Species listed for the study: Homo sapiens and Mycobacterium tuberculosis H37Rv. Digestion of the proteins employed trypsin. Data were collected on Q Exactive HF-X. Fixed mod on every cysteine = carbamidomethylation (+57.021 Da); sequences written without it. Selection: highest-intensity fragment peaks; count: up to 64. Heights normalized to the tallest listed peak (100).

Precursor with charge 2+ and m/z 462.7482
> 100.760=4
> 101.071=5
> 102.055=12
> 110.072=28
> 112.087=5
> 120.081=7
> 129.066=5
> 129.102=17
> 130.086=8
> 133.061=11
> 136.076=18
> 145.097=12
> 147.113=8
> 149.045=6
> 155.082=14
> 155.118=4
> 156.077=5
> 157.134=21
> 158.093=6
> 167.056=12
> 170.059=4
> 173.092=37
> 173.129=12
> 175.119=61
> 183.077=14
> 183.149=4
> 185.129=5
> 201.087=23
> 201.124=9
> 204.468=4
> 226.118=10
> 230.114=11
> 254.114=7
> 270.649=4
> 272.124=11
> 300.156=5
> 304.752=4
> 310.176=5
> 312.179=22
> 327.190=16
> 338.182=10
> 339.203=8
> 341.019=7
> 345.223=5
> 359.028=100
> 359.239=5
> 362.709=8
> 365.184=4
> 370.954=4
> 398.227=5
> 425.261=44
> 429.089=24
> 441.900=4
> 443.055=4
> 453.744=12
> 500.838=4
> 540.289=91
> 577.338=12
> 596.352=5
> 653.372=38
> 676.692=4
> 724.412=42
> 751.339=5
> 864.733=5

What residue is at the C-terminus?
R, that is, arginine.

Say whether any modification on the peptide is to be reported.
No, nothing to report.

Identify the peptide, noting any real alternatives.
EAAIDLHR
Estimated confidence: 99%

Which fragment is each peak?
  175.119 y1 +R
  312.179 y2 +H
  425.261 y3 +L
  540.289 y4 +D
  270.649 y4++
  653.372 y5 +I
  327.190 y5++
  724.412 y6 +A
  362.709 y6++
  398.227 y7++ +A
  201.087 b2 +EA
  272.124 b3 +A
  158.093 y1-NH3
  183.077 b2-H2O
  254.114 b3-H2O
  102.055 a1
  173.092 a2
  453.744 prec-H2O++
  157.134 AI-CO internal
  185.129 AI internal
  300.156 AID internal
  110.072 H immonium
  112.087 R-NH3 immonium

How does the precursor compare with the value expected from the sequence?
By calculation the m/z is 462.7485, which means an error of -0.7 ppm.

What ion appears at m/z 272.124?
m/z 272.124: b3, the first 3 residues (EAA), charge 1+.